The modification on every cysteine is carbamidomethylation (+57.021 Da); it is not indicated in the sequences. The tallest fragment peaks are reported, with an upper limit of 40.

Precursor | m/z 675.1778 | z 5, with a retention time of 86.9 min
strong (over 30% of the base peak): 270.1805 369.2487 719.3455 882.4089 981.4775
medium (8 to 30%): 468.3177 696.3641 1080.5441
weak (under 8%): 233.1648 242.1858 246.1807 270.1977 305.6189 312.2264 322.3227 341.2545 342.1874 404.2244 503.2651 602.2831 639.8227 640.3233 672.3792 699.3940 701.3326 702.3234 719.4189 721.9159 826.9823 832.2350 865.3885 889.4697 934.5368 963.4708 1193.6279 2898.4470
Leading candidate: ANRPFLVFIREVPLNTIIFMGRVANPCVK
Estimated confidence: 90%
Mods: only the fixed ones
Monoisotopic mass: 3370.8522 Da
Cleavages seen: 10 of 28
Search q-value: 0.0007
Precursor neutral mass: 3370.853 Da
Order not shown by the fragments: A1-R3, P4-L6, V7-E11, P13-L14, N15-T16, F19-N25, P26-C27, V28-K29
Ion assignments: 246.1807 y2, 342.1874 b3, 503.2651 y4, 639.8227 y11^2, 640.3233 y11^2+i, 672.3792 b11^2, 696.3641 y12^2, 699.3940 b6, 721.9159 b12^2, 826.9823 b14^2, 934.5368 b16^2

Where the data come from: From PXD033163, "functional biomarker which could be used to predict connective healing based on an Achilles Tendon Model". The sample was obtained from Homo sapiens. Recorded for this sample: material: Achilles tendon biopsy; clinical group: acute Achilles tendon rupture; method: C18 nanoLC, Q Exactive HF, data-dependent HCD. The protease used was trypsin. Fragmentation = HCD.